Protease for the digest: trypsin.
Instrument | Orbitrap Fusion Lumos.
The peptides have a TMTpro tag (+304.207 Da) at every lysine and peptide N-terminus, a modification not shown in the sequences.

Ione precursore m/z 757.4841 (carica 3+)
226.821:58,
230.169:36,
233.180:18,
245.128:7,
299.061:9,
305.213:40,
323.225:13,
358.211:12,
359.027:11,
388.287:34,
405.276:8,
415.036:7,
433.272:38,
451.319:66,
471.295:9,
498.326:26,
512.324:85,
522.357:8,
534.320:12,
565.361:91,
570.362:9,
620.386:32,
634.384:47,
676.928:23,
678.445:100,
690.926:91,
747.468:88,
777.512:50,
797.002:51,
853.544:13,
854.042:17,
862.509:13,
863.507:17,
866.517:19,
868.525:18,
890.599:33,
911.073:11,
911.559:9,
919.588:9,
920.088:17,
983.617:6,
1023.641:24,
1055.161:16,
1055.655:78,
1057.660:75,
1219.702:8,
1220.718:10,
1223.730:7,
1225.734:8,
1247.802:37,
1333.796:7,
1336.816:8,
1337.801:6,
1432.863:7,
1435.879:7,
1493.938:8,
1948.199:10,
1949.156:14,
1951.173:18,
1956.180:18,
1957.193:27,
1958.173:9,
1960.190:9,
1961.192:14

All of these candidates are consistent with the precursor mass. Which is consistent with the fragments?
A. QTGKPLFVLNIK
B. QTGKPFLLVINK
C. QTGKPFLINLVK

Answer: B
Compare the matched b and y ions: 12 for A, 17 for B and 13 for C.

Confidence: near certain, 99%
Fragment matches: 451.319 y1, 565.361 y2, 678.445 y3, 777.512 y4, 890.599 y5, 1247.802 y8, 919.588 y11^2, 433.272 b1, 534.320 b2, 1023.641 b4, 512.324 b4^2, 634.384 b6^2, 690.926 b7^2, 1493.938 b8, 747.468 b8^2, 797.002 b9^2, 853.544 b10^2, 911.073 y11-NH3^2, 405.276 a1, 245.128 internal PF, 358.211 internal PFL, 471.295 internal PFLL, 570.362 internal PFLLV, 305.213 cleaved tag, 854.042 b10^2 iso1, 920.088 y11^2 iso1